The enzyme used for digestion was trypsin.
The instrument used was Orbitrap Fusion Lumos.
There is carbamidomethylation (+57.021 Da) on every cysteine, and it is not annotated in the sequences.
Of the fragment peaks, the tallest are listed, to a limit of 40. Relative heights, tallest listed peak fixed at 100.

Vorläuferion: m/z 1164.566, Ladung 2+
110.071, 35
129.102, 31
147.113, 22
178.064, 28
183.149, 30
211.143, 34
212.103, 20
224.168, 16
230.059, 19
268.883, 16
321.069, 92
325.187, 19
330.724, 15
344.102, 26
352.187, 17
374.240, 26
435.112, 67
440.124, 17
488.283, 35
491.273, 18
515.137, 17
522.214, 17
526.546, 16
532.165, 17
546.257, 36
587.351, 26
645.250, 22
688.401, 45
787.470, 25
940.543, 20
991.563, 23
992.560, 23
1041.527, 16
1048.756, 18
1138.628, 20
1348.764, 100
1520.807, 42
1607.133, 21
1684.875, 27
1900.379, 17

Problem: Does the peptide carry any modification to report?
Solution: No.

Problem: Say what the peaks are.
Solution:
  129.102 y1-H2O
  147.113 y1
  183.149 internal PI-CO
  211.143 internal PI
  212.103 internal NP
  321.069 b2
  325.187 internal NPI
  374.240 y4
  435.112 b3
  488.283 y5
  515.137 b4-NH3
  532.165 b4
  546.257 internal PIYGD
  587.351 y6
  645.250 b5
  688.401 y7
  787.470 y8
  991.563 y10
  992.560 y10 13C
  1138.628 y11
  1348.764 y13
  1520.807 y15

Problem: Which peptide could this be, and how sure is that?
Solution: CCNPIYGDPIFGFVTVNGGIK (prob. 0.99)

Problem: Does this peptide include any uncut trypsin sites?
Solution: None.

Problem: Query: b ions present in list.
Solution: b2, b3, b4 and b5.